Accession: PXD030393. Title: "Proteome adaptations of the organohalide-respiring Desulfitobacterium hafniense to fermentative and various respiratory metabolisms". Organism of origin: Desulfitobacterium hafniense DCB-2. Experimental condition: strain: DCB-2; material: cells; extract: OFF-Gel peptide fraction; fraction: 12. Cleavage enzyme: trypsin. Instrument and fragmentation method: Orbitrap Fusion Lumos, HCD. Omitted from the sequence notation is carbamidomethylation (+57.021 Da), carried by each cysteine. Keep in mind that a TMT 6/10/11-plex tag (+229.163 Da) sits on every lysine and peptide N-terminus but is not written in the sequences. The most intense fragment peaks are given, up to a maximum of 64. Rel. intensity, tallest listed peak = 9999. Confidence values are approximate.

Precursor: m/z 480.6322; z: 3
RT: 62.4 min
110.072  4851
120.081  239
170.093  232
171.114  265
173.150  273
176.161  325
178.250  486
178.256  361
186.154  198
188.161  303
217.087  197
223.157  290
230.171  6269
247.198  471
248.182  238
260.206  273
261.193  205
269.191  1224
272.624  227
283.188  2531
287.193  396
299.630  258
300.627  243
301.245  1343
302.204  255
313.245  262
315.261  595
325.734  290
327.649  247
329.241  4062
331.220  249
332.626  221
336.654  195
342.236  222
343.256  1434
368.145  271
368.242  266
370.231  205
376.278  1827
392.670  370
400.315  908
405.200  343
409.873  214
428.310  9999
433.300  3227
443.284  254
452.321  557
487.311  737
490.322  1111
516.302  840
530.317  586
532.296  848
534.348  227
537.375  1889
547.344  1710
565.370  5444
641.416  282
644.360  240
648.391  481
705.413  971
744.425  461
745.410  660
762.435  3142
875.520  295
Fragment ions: [(376.278, "y(1)"), (433.300, "y(2)"), (547.344, "y(3)"), (648.391, "y(4)"), (705.413, "y(5)"), (762.435, "y(6)"), (875.520, "y(7)"), (329.241, "b(1)"), (428.310, "b(2)"), (565.370, "b(3)"), (283.188, "b(3) 2+"), (368.242, "b(5) 2+"), (530.317, "y(3)-NH3"), (744.425, "y(6)-H2O"), (745.410, "y(6)-NH3"), (301.245, "a(1)"), (400.315, "a(2)"), (537.375, "a(3)"), (171.114, "int. IG"), (110.072, "imm H"), (230.171, "intact tag")]
Ranking:
1) VVHIGGTNGK, probability 0.99
Modifications: only the fixed ones
Formula: C58[13C]8H112N16[15N]2O17
Monoisotopic mass: 1438.8662 Da
Precursor error: +5.9 ppm
Intensity explained: 75%
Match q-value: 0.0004
Measured neutral mass: 1438.875 Da
Order not shown by the fragments: none